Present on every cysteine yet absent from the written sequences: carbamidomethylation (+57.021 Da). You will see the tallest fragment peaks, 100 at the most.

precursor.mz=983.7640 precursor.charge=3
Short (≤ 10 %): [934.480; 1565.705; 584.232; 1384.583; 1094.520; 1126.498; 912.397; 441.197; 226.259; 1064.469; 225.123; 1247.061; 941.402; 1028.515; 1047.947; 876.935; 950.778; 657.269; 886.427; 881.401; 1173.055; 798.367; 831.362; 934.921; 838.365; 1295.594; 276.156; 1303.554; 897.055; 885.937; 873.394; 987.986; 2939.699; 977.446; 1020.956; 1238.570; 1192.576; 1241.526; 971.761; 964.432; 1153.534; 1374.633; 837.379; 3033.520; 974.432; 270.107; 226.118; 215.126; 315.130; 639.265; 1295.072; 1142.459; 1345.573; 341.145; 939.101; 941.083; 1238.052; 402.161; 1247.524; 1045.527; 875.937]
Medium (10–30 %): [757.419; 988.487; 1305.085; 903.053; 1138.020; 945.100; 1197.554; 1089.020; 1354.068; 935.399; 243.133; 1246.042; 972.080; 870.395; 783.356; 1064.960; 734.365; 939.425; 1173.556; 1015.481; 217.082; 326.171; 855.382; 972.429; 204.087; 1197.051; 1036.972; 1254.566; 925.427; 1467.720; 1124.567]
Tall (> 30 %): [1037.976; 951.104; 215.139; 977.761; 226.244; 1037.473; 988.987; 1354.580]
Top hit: EITDSEFSNSHHPQVDMAS[Phospho]PVREEK
Reliability: firm
Bonds covered: 11 of 24
Neutral mass: 2948.270 Da
Marked peaks: 215.139 a2, 217.082 TD internal, 225.123 b2-H2O, 226.118 PQ internal, 243.133 b2, 276.156 y2, 326.171 b3-H2O, 441.197 b4-H2O, 657.269 b6-H2O, 734.365 y13-H3PO4^2, 757.419 y6, 783.356 y13^2, 903.053 y23^3, 912.397 b16^2, 951.104 prec-H3PO4^3, 977.446 y8-H2O, 977.761 prec-H2O^3, 1015.481 y18-H3PO4^2, 1020.956 y17^2, 1028.515 y9-H3PO4, 1047.947 b19-H3PO4^2, 1064.469 y18^2, 1089.020 y19-H3PO4^2, 1126.498 y9, 1153.534 y20-H3PO4^2, 1197.051 y21-H3PO4^2, 1197.554 y21-H3PO4^2 M+1, 1241.526 y10, 1246.042 y21^2, 1247.524 b11, 1254.566 y22-H3PO4^2, 1303.554 y22^2, 1305.085 y23-H3PO4^2, 1345.573 y23-NH3^2, 1354.068 y23^2, 1354.580 y23^2 M+1, 1384.583 b12, 1467.720 y13-H3PO4, 1565.705 y13

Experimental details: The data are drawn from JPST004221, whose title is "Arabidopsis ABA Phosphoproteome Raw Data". Sample: Arabidopsis thaliana. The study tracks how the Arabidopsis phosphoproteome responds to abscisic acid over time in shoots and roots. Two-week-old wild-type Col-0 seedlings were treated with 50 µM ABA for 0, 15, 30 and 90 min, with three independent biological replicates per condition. Experimental condition: strain: Col-0; genotype: wild type; material: root; treatment: abscisic acid (ABA); dose: 50 µM; time: 0 min; extract: phosphopeptide enrichment (HAMMOC). Protease used: trypsin. Run on Q Exactive, fragmented with HCD.